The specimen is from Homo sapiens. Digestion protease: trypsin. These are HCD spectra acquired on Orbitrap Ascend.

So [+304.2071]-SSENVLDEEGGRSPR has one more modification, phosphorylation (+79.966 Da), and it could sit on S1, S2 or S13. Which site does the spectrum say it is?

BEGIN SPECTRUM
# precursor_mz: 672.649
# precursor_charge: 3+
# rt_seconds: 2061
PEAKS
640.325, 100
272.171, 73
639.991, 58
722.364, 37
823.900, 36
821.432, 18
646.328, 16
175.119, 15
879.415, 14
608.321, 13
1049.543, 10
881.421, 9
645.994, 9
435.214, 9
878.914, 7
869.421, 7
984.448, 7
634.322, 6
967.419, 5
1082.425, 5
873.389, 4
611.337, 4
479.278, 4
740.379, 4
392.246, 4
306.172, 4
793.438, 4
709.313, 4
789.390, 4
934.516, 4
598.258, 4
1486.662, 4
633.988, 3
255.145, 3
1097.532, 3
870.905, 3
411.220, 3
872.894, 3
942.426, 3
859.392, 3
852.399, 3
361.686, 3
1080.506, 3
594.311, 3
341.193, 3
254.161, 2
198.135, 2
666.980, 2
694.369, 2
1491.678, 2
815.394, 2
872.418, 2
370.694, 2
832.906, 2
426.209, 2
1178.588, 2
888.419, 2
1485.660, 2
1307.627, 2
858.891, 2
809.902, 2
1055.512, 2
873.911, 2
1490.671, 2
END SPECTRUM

b3+ at 608.321, b4+ at 722.364 and b5+ at 821.432 can be explained by S13 but not by S2. Evidence: b3+ at 608.321, b4+ at 722.364 and b5+ at 821.432. Fits S13. Does not fit S1. The position is S13, as in [+304.2071]-SSENVLDEEGGRS[+79.9663]PR.

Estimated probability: 0.99
Annotated peaks: 175.12 is y1+, 272.17 is y2+, 709.31 is y6+, 1082.43 is y9+, 598.26 is y10++, 392.25 is b1+, 479.28 is b2+, 608.32 is b3+, 722.36 is b4+, 821.43 is b5+, 934.52 is b6+, 1049.54 is b7+, 1178.59 is b8+, 1307.63 is b9+, 789.39 is b12++, 872.89 is b13++, 254.16 is y2-H2O+, 255.15 is y2-NH3+, 341.19 is y3-H3PO4+, 611.34 is y6-H3PO4+, 306.17 is y6-H3PO4++, 740.38 is y7-H3PO4+, 370.69 is y7-H3PO4++, 869.42 is y8-H3PO4+, 435.21 is y8-H3PO4++, 984.45 is y9-H3PO4+, 1097.53 is y10-H3PO4+, 823.90 is b13-H3PO4++, 694.37 is a4+, 793.44 is a5+, 639.99 is p-H3PO4+++, 666.98 is p-NH3+++, 640.33 is p-H3PO4+++ isotope, 873.39 is b13++ isotope